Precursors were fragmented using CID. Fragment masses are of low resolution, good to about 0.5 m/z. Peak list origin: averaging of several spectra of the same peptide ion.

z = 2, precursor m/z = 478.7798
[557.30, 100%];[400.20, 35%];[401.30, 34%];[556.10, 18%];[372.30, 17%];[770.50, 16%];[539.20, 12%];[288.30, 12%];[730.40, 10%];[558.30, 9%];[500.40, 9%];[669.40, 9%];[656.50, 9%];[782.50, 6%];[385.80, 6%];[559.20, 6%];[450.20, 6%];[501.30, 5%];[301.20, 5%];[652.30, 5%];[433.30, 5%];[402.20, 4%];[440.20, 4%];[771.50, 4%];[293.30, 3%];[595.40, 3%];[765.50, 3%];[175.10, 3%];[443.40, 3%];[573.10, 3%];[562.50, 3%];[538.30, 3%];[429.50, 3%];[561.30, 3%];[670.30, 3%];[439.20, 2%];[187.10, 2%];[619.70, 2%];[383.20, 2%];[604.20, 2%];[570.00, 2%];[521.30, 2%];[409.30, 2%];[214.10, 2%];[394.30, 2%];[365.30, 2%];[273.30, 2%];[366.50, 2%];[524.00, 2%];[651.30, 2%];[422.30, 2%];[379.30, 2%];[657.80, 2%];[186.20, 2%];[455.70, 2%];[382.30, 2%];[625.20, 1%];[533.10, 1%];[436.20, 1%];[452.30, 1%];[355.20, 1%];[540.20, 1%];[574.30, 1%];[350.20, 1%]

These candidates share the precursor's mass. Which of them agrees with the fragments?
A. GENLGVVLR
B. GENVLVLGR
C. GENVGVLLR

C fits best. b and y ions with a match: 11 for A, 10 for B and 15 for C.

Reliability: very strong
Interpreted peaks: y1 = 175.10, y2 = 288.30, y4 = 500.40, y5 = 557.30, y6 = 656.50, y7 = 770.50, y7^2 = 385.80, b2 = 187.10, b3 = 301.20, b4 = 400.20, b7 = 669.40, b8 = 782.50, b4-17 = 383.20, b5-18 = 439.20, b5-17 = 440.20, b6-18 = 538.30, b6-17 = 539.20, b7-17 = 652.30, b8-17 = 765.50, a4 = 372.30, b6-17 iso1 = 540.20, y5 iso1 = 558.30, b7 iso1 = 670.30, y7 iso1 = 771.50